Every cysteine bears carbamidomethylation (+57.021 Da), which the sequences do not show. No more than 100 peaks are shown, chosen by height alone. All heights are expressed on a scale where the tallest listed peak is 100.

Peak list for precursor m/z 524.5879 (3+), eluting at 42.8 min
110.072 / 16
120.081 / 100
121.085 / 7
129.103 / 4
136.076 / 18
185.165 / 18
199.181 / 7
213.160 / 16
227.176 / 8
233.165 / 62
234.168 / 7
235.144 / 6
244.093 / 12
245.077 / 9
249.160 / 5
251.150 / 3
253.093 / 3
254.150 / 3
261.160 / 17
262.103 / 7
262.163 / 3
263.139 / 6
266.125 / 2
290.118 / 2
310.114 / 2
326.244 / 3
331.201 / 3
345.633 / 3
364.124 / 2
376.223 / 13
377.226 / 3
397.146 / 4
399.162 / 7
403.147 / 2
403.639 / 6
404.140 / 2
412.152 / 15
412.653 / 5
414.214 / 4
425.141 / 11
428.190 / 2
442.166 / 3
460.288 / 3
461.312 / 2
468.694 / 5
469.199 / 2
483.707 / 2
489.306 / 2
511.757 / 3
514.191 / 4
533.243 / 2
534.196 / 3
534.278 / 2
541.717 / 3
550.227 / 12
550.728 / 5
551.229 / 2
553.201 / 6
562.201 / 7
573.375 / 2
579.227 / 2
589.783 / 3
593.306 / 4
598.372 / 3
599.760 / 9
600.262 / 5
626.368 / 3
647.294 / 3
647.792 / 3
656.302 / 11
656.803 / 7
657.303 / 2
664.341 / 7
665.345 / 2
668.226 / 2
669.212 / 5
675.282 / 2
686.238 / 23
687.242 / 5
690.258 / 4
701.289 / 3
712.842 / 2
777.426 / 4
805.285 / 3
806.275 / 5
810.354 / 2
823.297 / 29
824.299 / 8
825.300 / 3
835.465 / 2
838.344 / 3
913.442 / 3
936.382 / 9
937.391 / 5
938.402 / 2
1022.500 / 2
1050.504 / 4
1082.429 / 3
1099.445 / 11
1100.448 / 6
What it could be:
- FLLVYLHGDDHQD (secure)
Mods: none | Chemical formula: C72H102N18O22 | Monoisotopic mass: 1570.7416 Da | Intensity explained: 83% | Bond coverage: 10 of 12 | Protein match: FAS-associated factor 2 (FAF2, Q96CS3) | Precursor neutral mass: 1570.742 Da
Annotation: 110.07 is imm. H, 120.08 is imm. F, 121.09 is imm. F+i, 136.08 is imm. Y, 185.17 is int LV-28, 199.18 is int LL-28, 213.16 is int LV, 227.18 is int LL, 233.17 is a2, 234.17 is a2+i, 235.14 is int VY-28, 244.09 is y2-18, 245.08 is y2-17, 251.15 is int LH, 253.09 is int DH, 261.16 is b2, 262.10 is y2, 262.16 is b2+i, 263.14 is int VY, 266.13 is int HQ, 310.11 is int HGD, 326.24 is int LLV, 376.22 is int LVY, 377.23 is int LVY+i, 399.16 is y3, 403.15 is y7-18^2, 403.64 is y7-17^2, 404.14 is y7-17^2+i, 412.15 is y7^2, 412.65 is y7^2+i, 414.21 is int YLH, 425.14 is int HGDD, 468.69 is y8^2, 469.20 is y8^2+i, 489.31 is int LLVY, 514.19 is y4, 541.72 is y9-17^2, 550.23 is y9^2, 550.73 is y9^2+i, 551.23 is y9^2+2i, 599.76 is y10^2, 600.26 is y10^2+i, 647.29 is y11-18^2, 647.79 is y11-17^2, 656.30 is y11^2, 656.80 is y11^2+i, 657.30 is y11^2+2i, 668.23 is y6-18, 669.21 is y6-17, 686.24 is y6, 687.24 is y6+i, 712.84 is y12^2, 805.29 is y7-18, 806.28 is y7-17, 823.30 is y7, 824.30 is y7+i, 825.30 is y7+2i, 936.38 is y8, 937.39 is y8+i, 1099.45 is y9, 1100.45 is y9+i

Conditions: Derived from Homo sapiens. Fragmentation method: HCD.